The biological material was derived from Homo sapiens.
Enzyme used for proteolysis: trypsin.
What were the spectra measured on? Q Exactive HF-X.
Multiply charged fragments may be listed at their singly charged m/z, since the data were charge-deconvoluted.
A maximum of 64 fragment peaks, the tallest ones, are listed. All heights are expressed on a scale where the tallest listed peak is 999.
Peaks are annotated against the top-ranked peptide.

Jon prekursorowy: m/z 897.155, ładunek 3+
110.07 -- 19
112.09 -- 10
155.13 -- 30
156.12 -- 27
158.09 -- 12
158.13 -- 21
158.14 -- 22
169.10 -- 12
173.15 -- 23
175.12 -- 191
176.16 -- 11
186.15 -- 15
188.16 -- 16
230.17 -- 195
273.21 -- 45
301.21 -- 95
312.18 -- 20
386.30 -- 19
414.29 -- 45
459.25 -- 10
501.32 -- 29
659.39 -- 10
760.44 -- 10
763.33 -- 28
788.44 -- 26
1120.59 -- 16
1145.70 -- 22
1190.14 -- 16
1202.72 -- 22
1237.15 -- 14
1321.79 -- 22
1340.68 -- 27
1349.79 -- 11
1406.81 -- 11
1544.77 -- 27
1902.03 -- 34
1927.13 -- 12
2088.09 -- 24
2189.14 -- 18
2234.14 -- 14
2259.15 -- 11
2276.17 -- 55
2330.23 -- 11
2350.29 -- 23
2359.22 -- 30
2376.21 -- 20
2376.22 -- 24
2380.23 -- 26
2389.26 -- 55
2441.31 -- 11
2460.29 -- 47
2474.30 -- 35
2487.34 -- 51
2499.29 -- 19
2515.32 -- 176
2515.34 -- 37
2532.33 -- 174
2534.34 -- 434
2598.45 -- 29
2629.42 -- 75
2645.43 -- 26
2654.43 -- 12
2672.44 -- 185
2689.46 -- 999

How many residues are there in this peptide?
It contains 18 residues.

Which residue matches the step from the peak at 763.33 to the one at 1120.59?
The spacing comes out at 357.26. That corresponds to lysine (K) with a TMT 6/10/11-plex tag, residue mass 357.26.

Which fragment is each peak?
2689.46  parent
230.17  cleaved tag
175.12  y1
301.21  b1
2276.17  y16
2389.26  y17
2487.34  a17
414.29  b2
273.21  a1
2515.34  b17
1902.03  y12
501.32  b3
763.33  y6
1340.68  y9
1544.77  y11
788.44  b6
2088.09  y14
1321.79  a9
1145.70  b7
1202.72  b8
312.18  y2
386.30  a2
110.07  immonium H
2189.14  y15
1120.59  y7
1927.13  b12
158.09  y1-17
1406.81  b10
1349.79  b9
2259.15  y16-17
459.25  y3
760.44  a6
112.09  immonium R-17
659.39  b5

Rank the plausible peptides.
[TMT6plex]-ALSTGEK[TMT6plex]GFGYK[TMT6plex]GSC[Carbamidomethyl]FHR
Posterior probability: 99%

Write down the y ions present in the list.
y1, y2, y3, y6, y7, y9, y11, y12, y14, y15, y16 and y17.

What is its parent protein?
Peptidyl-prolyl cis-trans isomerase A (PPIA, P62937), residues 38 to 55.

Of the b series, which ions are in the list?
b1, b2, b3, b5, b6, b7, b8, b9, b10, b12 and b17.